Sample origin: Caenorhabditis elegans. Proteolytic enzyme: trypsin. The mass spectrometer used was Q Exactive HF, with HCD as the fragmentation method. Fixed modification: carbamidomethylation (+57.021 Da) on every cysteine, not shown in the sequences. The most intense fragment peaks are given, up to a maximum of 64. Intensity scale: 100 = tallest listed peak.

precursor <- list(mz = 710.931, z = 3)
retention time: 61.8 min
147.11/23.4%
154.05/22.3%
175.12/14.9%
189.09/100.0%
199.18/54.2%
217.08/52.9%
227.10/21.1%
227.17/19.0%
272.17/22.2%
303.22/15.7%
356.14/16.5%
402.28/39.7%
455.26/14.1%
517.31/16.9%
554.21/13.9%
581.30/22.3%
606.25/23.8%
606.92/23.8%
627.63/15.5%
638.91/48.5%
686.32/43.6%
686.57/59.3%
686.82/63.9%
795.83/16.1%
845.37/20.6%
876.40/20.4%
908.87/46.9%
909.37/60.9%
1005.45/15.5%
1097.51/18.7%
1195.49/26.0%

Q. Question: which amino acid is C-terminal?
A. Lysine, symbol K.

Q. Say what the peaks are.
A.
147.11: y1 +K
303.22: y2 +R
402.28: y3 +V
517.31: y4 +D
876.40: y7 +DDE
1005.45: y8 +E
638.91: y15^3+
217.08: b2 +SE
795.83: y13-98^2+
908.87: y15-98^2+
554.21: b5-18
189.09: a2
356.14: internal-EPE
909.37: y15-98^2+ M+1

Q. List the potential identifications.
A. SEPEES(ph)EEEEDDEDVRK (high)